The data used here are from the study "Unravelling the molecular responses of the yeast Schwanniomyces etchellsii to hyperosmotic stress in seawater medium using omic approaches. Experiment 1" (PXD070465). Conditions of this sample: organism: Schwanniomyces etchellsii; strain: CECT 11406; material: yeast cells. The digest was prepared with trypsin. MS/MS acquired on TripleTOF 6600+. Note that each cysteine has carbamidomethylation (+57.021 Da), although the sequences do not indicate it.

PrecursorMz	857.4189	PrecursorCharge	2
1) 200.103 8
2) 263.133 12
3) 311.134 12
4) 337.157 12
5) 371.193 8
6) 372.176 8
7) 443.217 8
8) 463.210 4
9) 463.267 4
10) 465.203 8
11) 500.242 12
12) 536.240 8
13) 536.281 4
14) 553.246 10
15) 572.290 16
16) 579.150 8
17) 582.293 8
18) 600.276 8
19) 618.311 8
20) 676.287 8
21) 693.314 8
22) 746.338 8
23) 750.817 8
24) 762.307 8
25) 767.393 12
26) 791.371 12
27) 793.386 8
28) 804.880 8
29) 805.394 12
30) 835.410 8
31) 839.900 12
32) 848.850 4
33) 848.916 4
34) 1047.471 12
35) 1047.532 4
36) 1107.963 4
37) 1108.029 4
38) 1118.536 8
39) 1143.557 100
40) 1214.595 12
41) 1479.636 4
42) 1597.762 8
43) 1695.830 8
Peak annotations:
536.28,y4
835.41,y7
1143.56,y10
572.29,y10 2+
1214.60,y11
793.39,y15 2+
200.10,b2
500.24,b5
1047.53,b11
848.92,p-NH3 2+
Candidate: QAATQAPPNPAMVDFR (confidence 0.90)
Mods: none; Chemical formula: C74H116N22O23S; Cleavages seen: 7 of 15; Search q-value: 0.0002; Measured neutral mass: 1712.823 Da; Residues whose order the peaks leave open: A3-Q5, P7-N9, P10-A11, V13-R16